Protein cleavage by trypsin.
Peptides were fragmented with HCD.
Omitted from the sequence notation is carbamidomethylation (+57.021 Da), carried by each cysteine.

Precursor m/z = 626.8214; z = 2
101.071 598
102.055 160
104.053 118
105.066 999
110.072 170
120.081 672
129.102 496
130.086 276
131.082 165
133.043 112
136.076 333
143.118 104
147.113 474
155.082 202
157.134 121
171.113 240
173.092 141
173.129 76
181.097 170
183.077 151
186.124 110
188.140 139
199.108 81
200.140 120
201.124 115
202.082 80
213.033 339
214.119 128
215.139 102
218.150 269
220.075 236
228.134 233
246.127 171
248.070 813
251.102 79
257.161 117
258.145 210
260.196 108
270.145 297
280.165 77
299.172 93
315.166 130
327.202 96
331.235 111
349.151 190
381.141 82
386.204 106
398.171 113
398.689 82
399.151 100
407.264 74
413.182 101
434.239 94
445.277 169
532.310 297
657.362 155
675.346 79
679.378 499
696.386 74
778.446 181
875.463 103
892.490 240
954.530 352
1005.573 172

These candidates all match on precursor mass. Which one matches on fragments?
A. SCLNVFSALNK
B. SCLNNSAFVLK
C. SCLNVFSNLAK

SCLNVFSNLAK (C).

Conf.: very high, 99%
Assigned peaks: {"120.081": "imm(F)", "129.102": "y1-18", "130.086": "y1-17", "133.043": "imm(C(cam))", "147.113": "y1", "200.140": "y2-18", "201.124": "y2-17", "218.150": "y2", "220.075": "a2", "248.070": "b2", "258.145": "y5-17^2", "299.172": "internal-NLA", "315.166": "internal-SNL", "327.202": "internal-LNV", "331.235": "y3", "349.151": "internal-FSN", "386.204": "internal-SNLA", "445.277": "y4", "532.310": "y5", "679.378": "y6", "778.446": "y7", "875.463": "y8-17", "892.490": "y8", "1005.573": "y9"}